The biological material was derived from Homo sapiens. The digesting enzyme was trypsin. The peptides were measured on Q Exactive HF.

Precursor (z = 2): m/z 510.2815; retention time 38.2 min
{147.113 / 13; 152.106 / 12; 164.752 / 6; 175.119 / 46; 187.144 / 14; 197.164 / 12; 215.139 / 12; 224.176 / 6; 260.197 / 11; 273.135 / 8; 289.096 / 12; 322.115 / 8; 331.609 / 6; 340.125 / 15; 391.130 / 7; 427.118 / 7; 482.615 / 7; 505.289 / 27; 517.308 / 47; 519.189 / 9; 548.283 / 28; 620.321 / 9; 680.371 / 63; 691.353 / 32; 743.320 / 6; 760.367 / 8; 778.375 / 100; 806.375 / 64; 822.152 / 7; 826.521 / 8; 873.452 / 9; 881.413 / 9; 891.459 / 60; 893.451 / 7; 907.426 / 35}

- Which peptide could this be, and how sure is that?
  - KLTEC(cam)QLK [99%]

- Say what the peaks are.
  147.113 [y1] | 260.197 [y2] | 548.283 [y4] | 778.375 [y6] | 891.459 [y7] | 760.367 [b6] | 873.452 [b7] | 224.176 [b2-H2O] | 391.130 [int TEC(cam)] | 519.189 [int TEC(cam)Q]

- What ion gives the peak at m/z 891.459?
  mz=891.459; ion=y7; description=the last 7 residues (LTECQLK), charge 1+

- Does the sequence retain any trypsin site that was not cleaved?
  Number missed: 1, directly after K1.